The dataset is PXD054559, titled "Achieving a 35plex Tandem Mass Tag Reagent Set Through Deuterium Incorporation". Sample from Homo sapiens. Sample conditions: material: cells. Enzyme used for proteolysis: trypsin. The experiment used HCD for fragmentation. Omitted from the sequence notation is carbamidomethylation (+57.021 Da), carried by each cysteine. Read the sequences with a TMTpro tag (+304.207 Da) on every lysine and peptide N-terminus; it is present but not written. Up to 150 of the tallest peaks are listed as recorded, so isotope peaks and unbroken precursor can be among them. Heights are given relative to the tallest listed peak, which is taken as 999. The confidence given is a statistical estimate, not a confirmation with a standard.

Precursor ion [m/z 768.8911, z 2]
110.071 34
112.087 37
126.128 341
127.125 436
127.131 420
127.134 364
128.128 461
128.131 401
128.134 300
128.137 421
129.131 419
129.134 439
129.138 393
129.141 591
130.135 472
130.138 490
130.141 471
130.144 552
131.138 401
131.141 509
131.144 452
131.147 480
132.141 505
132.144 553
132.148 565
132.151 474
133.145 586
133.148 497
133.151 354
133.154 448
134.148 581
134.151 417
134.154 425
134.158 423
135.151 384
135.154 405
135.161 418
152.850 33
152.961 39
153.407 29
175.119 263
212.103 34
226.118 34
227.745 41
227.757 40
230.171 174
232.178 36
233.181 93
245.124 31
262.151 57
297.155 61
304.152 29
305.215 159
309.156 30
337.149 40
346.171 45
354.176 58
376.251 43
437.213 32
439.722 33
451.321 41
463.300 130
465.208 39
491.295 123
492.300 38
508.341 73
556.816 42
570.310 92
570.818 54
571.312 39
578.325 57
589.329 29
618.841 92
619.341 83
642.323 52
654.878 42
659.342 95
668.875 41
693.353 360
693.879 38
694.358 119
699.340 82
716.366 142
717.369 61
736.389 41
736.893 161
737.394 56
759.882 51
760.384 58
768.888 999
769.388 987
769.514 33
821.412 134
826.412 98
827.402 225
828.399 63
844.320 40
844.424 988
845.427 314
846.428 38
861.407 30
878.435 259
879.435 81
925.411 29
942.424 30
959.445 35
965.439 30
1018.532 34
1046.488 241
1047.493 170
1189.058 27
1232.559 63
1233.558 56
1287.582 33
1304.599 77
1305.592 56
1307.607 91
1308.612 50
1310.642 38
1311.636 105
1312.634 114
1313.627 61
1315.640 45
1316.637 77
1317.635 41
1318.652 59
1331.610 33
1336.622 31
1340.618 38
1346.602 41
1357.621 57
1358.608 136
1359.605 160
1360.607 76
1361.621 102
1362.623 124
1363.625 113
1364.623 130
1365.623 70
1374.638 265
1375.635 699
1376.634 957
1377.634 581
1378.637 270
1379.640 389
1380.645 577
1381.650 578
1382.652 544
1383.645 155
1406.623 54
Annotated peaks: {"175.119": "y(1)", "262.151": "y(2)", "659.342": "y(6)", "716.366": "y(7)", "844.424": "y(8)", "959.445": "y(9)", "1046.488": "y(10)", "491.295": "b(1)", "578.325": "b(2)", "693.353": "b(3)", "821.412": "b(4)", "878.435": "b(5)", "245.124": "y(2)-17", "346.171": "y(3)-17", "642.323": "y(6)-17", "699.340": "y(7)-17", "826.412": "y(8)-18", "827.402": "y(8)-17", "942.424": "y(9)-17", "861.407": "b(5)-17", "463.300": "a(1)", "759.882": "precursor-18^2", "760.384": "precursor-17^2", "768.888": "precursor^2", "226.118": "int. GPA", "297.155": "int. PAQ", "354.176": "int. QGPA", "112.087": "immonium R-17", "305.215": "cleaved tag", "126.128": "tag reporter", "127.125": "tag reporter", "127.131": "tag reporter", "127.134": "tag reporter", "128.128": "tag reporter", "128.131": "tag reporter", "128.134": "tag reporter", "128.137": "tag reporter", "129.131": "tag reporter", "129.134": "tag reporter", "129.138": "tag reporter", "129.141": "tag reporter", "130.135": "tag reporter", "130.138": "tag reporter", "130.141": "tag reporter", "130.144": "tag reporter", "131.138": "tag reporter", "131.141": "tag reporter", "131.144": "tag reporter", "131.147": "tag reporter", "132.141": "tag reporter", "132.144": "tag reporter", "132.148": "tag reporter", "132.151": "tag reporter", "133.145": "tag reporter", "133.148": "tag reporter", "133.151": "tag reporter", "133.154": "tag reporter", "134.148": "tag reporter", "134.151": "tag reporter", "134.154": "tag reporter", "134.158": "tag reporter", "135.151": "tag reporter", "135.154": "tag reporter", "135.161": "tag reporter", "492.300": "b(1) 13C", "694.358": "b(3) 13C", "717.369": "y(7) 13C", "769.388": "precursor^2 13C", "828.399": "y(8)-17 13C", "845.427": "y(8) 13C", "846.428": "y(8) 13C2", "879.435": "b(5) 13C", "1047.493": "y(10) 13C"}
Suggested sequence: WSDQGPAQTSR, almost certain
Theoretical neutral mass: 1535.7653 Da
Matched intensity: 71%
From protein: 182 kDa tankyrase-1-binding protein (TNKS1BP1, Q9C0C2)
Taxon: Homo sapiens